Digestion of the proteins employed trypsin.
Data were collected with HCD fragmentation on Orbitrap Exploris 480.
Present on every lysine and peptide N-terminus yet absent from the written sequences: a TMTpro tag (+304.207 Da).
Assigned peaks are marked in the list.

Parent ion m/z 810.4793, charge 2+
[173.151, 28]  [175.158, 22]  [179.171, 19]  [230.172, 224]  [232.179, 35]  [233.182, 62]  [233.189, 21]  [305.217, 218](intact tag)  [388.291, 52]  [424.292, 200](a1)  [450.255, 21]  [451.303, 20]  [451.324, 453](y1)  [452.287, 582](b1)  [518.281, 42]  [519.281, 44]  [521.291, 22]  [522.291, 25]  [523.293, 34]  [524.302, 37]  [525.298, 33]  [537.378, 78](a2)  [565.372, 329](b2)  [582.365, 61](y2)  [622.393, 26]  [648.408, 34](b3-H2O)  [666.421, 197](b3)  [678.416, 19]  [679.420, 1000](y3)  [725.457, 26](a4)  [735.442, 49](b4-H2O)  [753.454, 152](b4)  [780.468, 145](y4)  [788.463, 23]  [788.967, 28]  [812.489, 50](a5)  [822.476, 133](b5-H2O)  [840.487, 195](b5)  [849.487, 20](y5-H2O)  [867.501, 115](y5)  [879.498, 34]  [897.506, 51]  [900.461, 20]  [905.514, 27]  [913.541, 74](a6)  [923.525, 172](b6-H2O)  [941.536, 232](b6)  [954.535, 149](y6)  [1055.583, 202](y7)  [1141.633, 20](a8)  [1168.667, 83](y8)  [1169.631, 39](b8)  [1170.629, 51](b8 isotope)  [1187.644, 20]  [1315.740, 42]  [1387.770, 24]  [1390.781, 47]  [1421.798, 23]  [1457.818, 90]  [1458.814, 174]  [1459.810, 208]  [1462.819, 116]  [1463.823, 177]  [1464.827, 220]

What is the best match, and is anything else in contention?
- FITSSTPMK: 99%